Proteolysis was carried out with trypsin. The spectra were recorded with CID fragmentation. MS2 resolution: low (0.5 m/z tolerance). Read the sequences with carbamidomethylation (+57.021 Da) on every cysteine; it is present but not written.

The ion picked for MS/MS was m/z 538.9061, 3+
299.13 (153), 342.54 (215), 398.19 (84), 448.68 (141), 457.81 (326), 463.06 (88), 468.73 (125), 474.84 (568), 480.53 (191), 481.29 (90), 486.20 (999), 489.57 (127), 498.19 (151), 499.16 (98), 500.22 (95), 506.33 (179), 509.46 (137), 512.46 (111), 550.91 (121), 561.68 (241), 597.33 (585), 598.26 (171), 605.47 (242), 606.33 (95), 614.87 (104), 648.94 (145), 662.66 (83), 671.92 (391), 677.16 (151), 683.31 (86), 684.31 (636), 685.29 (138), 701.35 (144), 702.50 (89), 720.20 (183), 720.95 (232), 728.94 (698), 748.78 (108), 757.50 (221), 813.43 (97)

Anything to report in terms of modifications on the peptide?
No, there is none to report.

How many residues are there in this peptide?
15 amino acid residues.

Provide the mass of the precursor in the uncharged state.
1613.696 Da. Working: subtract the proton mass 1.00728 from the m/z, then multiply by 3.

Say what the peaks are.
486.20: y(13) 3+, 728.94: y(13) 2+, 684.31: y(6), 597.33: y(5), 671.92: y(12) 2+, 457.81: y(8) 2+, 757.50: y(14) 2+, 598.26: y(5) isotope, 498.19: b(5)-NH3, 701.35: b(7), 685.29: y(6) isotope, 550.91: y(10) 2+, 614.87: y(11) 2+, 813.43: y(7)

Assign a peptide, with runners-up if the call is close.
TGNNQADTESPSHEK (99%)

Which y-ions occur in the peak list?
y5, y6, y7, y8, y10, y11, y12, y13 and y14.

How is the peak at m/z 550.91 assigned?
m/z 550.91 represents y(10) 2+, namely the last 10 residues (ADTESPSHEK), charge 2+.